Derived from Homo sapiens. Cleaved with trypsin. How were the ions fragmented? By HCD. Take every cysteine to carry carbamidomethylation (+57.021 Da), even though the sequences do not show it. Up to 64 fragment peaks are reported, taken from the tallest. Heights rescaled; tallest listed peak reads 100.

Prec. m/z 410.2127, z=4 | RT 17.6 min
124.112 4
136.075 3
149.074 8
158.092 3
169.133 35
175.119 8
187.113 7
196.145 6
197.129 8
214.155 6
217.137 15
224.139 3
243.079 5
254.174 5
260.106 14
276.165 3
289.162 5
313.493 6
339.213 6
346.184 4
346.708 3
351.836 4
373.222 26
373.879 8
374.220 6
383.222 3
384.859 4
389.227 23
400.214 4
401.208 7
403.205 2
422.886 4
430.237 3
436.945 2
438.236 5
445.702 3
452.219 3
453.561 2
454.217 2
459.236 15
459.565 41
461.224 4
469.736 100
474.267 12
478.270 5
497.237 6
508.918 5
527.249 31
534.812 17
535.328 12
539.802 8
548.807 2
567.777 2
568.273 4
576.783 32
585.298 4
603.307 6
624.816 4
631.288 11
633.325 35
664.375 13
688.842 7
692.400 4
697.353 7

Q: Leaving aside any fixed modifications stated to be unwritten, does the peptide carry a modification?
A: Reportable modification: yes; methylation on R8.

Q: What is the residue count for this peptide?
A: It contains 17 residues.

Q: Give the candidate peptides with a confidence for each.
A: {"LMQLVDHR[Methyl]GGGGGGGGR": 0.99}

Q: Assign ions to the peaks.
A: 175.119 [y1], 289.162 [y3], 346.184 [y4], 403.205 [y5], 631.288 [y9], 401.208 [y10^2+], 469.736 [y11^2+], 313.493 [y11^3+], 527.249 [y12^2+], 351.836 [y12^3+], 576.783 [y13^2+], 384.859 [y13^3+], 633.325 [y14^2+], 697.353 [y15^2+], 508.918 [y16^3+], 158.092 [y1-17], 461.224 [y11-17^2+], 567.777 [y13-18^2+], 568.273 [y13-17^2+], 624.816 [y14-17^2+], 688.842 [y15-17^2+], 217.137 [a2], 260.106 [internal-MQ]

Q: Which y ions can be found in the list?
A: y1, y3, y4, y5, y9, y10, y11, y12, y13, y14, y15 and y16.